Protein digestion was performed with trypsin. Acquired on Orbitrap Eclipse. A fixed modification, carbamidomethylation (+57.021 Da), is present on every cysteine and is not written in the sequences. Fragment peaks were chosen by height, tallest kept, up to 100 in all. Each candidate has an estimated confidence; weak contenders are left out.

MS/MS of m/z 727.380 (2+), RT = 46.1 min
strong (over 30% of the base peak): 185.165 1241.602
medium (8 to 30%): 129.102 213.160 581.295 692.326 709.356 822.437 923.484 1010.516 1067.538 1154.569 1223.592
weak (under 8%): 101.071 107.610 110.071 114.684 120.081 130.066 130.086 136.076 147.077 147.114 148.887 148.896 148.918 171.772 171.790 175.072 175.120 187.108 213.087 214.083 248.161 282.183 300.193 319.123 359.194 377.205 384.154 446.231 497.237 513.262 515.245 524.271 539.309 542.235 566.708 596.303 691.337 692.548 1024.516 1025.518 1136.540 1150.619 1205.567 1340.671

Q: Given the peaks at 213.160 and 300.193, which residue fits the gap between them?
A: The step is 87.033; serine (S) has residue mass 87.032 and matches it.

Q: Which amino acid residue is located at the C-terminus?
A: That is lysine (K).

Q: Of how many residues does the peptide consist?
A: Peptide length = 14 residues.

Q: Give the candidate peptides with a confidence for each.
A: IVSSGSTIQGFETK
Confidence: 0.99
Next best: none

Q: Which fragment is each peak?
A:
mz,ion
147.11,y1
248.16,y2
377.21,y3
524.27,y4
581.30,y5
709.36,y6
822.44,y7
923.48,y8
1010.52,y9
1067.54,y10
1154.57,y11
1241.60,y12
1340.67,y13
213.16,b2
300.19,b3
129.10,y1-18
130.09,y1-17
359.19,y3-18
691.34,y6-18
692.33,y6-17
1223.59,y12-18
282.18,b3-18
185.17,a2
147.08,int SS-28
175.07,int SS
187.11,int VS
319.12,int SSGS
101.07,Imm-Q
120.08,Imm-F

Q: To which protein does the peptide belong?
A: Uncharacterized protein (TGME49_246570, A0A125YM20), residues 66 to 79.

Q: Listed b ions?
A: b2 and b3.

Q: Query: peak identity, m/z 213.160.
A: Peak at m/z 213.160, assigned b2: the first 2 residues (IV), charge 1+.

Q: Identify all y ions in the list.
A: y1, y2, y3, y4, y5, y6, y7, y8, y9, y10, y11, y12 and y13.